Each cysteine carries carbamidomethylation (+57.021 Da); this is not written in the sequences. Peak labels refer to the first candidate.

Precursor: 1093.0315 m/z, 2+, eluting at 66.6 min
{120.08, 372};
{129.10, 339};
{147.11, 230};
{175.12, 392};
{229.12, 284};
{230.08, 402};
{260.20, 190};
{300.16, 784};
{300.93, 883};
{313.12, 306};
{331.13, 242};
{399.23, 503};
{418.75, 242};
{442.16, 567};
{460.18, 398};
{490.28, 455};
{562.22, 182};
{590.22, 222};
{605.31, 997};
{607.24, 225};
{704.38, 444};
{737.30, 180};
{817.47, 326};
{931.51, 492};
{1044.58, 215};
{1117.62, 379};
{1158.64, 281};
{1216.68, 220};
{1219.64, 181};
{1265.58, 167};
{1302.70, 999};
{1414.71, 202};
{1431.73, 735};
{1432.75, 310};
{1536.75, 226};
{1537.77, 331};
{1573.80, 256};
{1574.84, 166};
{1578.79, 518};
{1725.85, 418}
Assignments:
- 175.12: y1 +R
- 490.28: y3 +W(ox)L
- 605.31: y4 +D
- 704.38: y5 +V
- 817.47: y6 +L
- 931.51: y7 +N
- 1044.58: y8 +L
- 1158.64: y9 +N
- 1302.70: y11 +GS
- 1431.73: y12 +E
- 1578.79: y13 +F
- 230.08: b2 +DN
- 331.13: b3 +T
- 460.18: b4 +E
- 607.24: b5 +F
- 1414.71: y12-NH3
- 313.12: b3-H2O
- 442.16: b4-H2O
- 590.22: b5-NH3
- 120.08: imm(F)
Candidate sequences:
1. DNTEFFEGSNLNLVDW(ox)LR	0.75
2. anything else	0.25
Observed mass: 2184.048 Da

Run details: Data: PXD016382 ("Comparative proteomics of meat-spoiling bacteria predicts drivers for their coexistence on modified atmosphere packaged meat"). Experimental condition: material: bacterial cells; medium: meat simulation medium; time: exponential growth phase. The protein sample was treated with trypsin for digestion. Setup: Q Exactive HF-X, HCD.